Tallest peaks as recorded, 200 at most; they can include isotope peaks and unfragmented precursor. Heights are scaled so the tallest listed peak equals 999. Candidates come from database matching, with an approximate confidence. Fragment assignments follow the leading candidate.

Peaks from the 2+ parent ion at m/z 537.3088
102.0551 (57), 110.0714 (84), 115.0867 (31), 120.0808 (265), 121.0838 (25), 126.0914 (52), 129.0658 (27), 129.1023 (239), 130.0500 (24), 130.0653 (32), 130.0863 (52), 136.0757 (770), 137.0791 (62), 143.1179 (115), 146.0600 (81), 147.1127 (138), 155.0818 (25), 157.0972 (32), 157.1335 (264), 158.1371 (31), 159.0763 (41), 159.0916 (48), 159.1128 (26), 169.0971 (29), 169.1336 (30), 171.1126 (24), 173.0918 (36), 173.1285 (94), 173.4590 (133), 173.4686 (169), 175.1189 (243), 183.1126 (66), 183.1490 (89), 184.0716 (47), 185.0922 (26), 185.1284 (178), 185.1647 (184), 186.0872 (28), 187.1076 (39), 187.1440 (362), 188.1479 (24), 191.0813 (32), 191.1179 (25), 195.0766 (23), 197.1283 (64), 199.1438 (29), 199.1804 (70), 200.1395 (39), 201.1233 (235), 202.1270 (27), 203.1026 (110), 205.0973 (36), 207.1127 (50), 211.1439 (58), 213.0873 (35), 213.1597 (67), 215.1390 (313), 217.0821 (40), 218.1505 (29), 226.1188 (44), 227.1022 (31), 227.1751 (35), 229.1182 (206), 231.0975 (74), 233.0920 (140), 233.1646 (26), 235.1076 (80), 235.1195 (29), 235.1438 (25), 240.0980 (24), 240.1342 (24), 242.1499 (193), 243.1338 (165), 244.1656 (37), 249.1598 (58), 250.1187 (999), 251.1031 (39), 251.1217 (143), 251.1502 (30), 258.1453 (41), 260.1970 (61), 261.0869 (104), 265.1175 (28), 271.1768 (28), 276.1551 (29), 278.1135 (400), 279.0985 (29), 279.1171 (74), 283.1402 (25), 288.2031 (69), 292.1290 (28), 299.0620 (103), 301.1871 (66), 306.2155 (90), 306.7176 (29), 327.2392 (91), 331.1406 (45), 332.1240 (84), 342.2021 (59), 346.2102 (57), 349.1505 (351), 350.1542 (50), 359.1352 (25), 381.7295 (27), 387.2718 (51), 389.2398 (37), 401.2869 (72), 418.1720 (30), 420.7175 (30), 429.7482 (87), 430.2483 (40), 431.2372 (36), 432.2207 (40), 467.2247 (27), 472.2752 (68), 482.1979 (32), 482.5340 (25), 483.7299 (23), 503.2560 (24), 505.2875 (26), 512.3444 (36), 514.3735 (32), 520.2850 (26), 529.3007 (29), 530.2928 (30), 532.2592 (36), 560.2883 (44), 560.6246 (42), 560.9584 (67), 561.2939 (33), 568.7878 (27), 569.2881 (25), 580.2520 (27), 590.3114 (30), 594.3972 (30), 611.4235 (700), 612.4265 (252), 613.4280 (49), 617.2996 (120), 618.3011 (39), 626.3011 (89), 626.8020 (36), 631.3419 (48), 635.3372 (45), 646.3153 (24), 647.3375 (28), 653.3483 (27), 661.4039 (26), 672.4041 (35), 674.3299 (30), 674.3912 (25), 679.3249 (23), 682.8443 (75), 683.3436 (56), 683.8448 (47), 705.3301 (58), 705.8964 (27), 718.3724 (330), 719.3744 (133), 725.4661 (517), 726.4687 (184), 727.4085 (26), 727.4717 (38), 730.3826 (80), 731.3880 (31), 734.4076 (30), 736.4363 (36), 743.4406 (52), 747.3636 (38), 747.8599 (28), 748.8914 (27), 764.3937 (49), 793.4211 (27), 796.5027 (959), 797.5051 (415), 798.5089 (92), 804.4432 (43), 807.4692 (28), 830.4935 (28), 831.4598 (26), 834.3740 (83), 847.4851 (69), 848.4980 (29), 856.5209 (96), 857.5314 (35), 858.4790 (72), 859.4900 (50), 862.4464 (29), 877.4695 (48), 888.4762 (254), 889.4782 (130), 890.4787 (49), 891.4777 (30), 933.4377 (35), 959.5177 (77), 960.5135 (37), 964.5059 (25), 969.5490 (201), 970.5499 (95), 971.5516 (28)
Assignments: y1 +R at 175.1189 | y2 +L at 288.2031 | y3 +L at 401.2869 | y4 +I at 514.3735 | y5 +P at 611.4235 | y5^2+ at 306.2155 | y6 +N at 725.4661 | y7 +A at 796.5027 | b2 +NY at 278.1135 | b3 +A at 349.1505 | y2-17 at 271.1768 | y5-17 at 594.3972 | b2-17 at 261.0869 | b3-18 at 331.1406 | b3-17 at 332.1240 | a2 at 250.1187 | internal-PI-28 at 183.1490 | internal-AN at 186.0872 | internal-IL-28 at 199.1804 | internal-YA-28 at 207.1127 | internal-PI at 211.1439 | internal-IL at 227.1751 | internal-YA at 235.1076 | internal-ANP at 283.1402 | imm Y at 136.0757 | imm Y 13C at 137.0791 | a2 13C at 251.1217 | b2 13C at 279.1171 | y5^2+ 13C at 306.7176 | b3 13C at 350.1542 | y5 13C at 612.4265 | y5 13C2 at 613.4280 | y6 13C at 726.4687 | y6 13C2 at 727.4717 | y7 13C at 797.5051 | y7 13C2 at 798.5089
Possible identities:
- NYANPILLR (confidence 99%)
PTMs: none; Elemental formula: C49H80N14O13; Observed mass: 1072.603 Da; Order not shown by the fragments: N1-Y2

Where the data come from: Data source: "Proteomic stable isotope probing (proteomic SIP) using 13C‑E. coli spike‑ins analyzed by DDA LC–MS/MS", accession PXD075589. Recorded for this sample: organism: mouse gut microbiome with Escherichia coli spike-in; material: feces peptides spiked with E. coli peptides; treatment: 13C-labeled E. coli peptide spike-in; dose: 2 atom% 13C. The protease here was trypsin. Fragmentation: HCD; instrument: Orbitrap Fusion.